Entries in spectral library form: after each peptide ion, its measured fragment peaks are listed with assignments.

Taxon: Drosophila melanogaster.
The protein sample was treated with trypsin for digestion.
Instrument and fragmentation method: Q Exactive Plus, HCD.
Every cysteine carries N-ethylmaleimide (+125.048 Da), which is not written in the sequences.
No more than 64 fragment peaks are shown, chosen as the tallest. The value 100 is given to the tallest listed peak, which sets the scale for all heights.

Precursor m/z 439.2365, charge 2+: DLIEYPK
-----
[69.071]=1.8
[70.066]=12.3 <imm(P)>
[72.082]=14.1
[72.150]=1.8
[74.061]=3.8
[84.045]=5.4 <imm(E-H2O)>
[84.081]=9.0 <imm(K-NH3)>
[86.097]=79.7 <imm(L/I)>
[87.045]=2.0
[88.040]=4.6 <a1>
[97.168]=1.9
[97.171]=2.1
[101.071]=1.9
[102.055]=2.2 <imm(E)>
[110.072]=6.7
[120.081]=18.6
[126.055]=2.6
[128.107]=1.3
[129.103]=11.7 <y1-H2O>
[130.086]=4.0 <y1-NH3>
[136.076]=8.7 <imm(Y)>
[141.102]=2.3
[147.113]=9.2 <y1>
[156.102]=2.1
[157.133]=3.2
[159.092]=1.7
[173.092]=1.5
[175.119]=5.0
[176.107]=2.1
[183.113]=5.0
[184.097]=1.4
[185.129]=1.5
[197.129]=1.7
[199.181]=6.7 <int LI-CO>
[201.124]=100.0 <a2>
[203.103]=1.8
[215.139]=2.4 <int IE-CO>
[221.129]=1.9
[224.641]=1.3
[226.155]=6.7 <y2-H2O>
[227.175]=1.9 <int LI>
[229.118]=23.3 <b2>
[243.134]=3.7 <int IE>
[244.166]=48.8 <y2>
[269.096]=4.2
[288.202]=1.1
[296.197]=2.6
[297.091]=1.8
[322.155]=2.0
[324.197]=1.1
[325.182]=2.8 <y5 2+>
[407.229]=12.4 <y3>
[429.732]=1.5
[432.768]=1.0
[437.182]=2.4
[437.251]=1.3
[504.286]=1.1
[516.260]=1.3
[518.261]=5.6 <y4-H2O>
[522.205]=1.1
[536.274]=16.1 <y4>
[544.299]=1.8
[648.394]=1.3
[649.355]=34.9 <y5>
-----
Conf.: 99%

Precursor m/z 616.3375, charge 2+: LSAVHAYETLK
-----
[86.097]=65.1 <imm(L/I)>
[97.168]=11.9
[102.055]=7.9 <imm(E)>
[110.072]=51.2 <imm(H)>
[129.102]=38.3 <y1-H2O>
[130.087]=30.2 <y1-NH3>
[136.076]=9.1 <imm(Y)>
[143.118]=11.8
[147.113]=56.1 <y1>
[155.118]=23.5
[173.129]=23.1 <a2>
[175.119]=16.0
[183.114]=19.0 <b2-H2O>
[201.124]=22.4 <b2>
[209.129]=7.3
[237.135]=8.1 <int VH>
[240.134]=6.8 <int SAV-H2O>
[254.150]=65.9 <b3-H2O>
[258.145]=9.6 <int SAV>
[260.197]=14.1 <y2>
[266.150]=7.0
[267.134]=8.2
[272.160]=39.3 <b3>
[284.160]=9.8
[343.234]=23.5 <y3-H2O>
[361.245]=18.2 <y3>
[371.229]=7.3 <b4>
[413.203]=6.7
[418.243]=7.6
[427.249]=20.7
[431.227]=74.3 <y7 2+>
[437.724]=9.4
[446.731]=11.4
[480.292]=12.2 <a5>
[480.762]=28.1 <y8 2+>
[501.209]=8.8 <int HAYE>
[508.288]=13.5 <b5>
[516.280]=42.4 <y9 2+>
[559.796]=69.4 <y10 2+>
[564.790]=9.3
[579.326]=14.6 <b6>
[607.333]=25.0 <prec-H2O 2+>
[609.337]=33.8
[609.670]=40.7
[610.003]=28.9
[653.351]=16.9 <y5>
[659.865]=10.1
[716.435]=20.8
[716.908]=10.5
[724.388]=66.4 <y6>
[771.921]=10.4
[780.927]=14.3
[781.427]=20.5
[853.489]=16.7
[861.446]=100.0 <y7>
[871.429]=10.8 <b8>
[952.558]=13.0
[954.471]=15.4 <b9-H2O>
[960.515]=18.0 <y8>
[972.478]=11.9 <b9>
[1031.557]=20.8 <y9>
[1067.551]=11.0 <b10-H2O>
[1085.557]=8.2 <b10>
[1118.586]=10.2 <y10>
-----
Conf.: 99%